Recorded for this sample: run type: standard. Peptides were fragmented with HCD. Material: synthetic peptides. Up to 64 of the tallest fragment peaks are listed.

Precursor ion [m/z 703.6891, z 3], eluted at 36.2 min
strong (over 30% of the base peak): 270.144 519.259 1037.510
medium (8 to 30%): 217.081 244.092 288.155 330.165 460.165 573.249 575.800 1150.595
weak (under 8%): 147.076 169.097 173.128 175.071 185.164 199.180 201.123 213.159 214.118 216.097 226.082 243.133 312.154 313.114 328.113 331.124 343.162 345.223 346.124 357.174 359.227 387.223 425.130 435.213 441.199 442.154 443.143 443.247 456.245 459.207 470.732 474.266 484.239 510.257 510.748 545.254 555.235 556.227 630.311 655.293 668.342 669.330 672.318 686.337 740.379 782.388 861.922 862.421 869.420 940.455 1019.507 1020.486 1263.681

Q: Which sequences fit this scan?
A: SSLVNESEIIPASNGHEVAR
P(correct): 99%

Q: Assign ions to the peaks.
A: 147.076 a2, 169.097 internal PA, 173.128 internal SL-CO, 175.071 b2, 185.164 internal LV-CO, 201.123 internal SL, 213.159 internal LV, 214.118 internal VN, 216.097 internal NE-CO, 217.081 internal ES, 226.082 internal NE-H2O, 243.133 internal EI, 244.092 internal NE, 270.144 b3-H2O, 288.155 b3, 312.154 internal SEI-H2O, 313.114 internal NES-H2O, 328.113 internal ESE-H2O, 330.165 internal SEI, 331.124 internal NES, 343.162 internal VNE, 345.223 y3, 346.124 internal ESE, 359.227 a4, 387.223 b4, 435.213 y8 2+, 443.247 internal SEII, 456.245 internal LVNE, 459.207 internal ESEI, 460.165 internal NESE, 470.732 y9 2+, 474.266 y4, 484.239 b5-NH3, 510.257 y10-H2O 2+, 510.748 y10-NH3 2+, 519.259 y10 2+, 575.800 y11 2+, 630.311 b6, 668.342 y6, 740.379 y14 2+, 782.388 y7, 861.922 y16 2+, 862.421 y16 2+ isotope, 869.420 y8, 940.455 y9, 1019.507 y10-H2O, 1020.486 y10-NH3, 1037.510 y10, 1150.595 y11, 1263.681 y12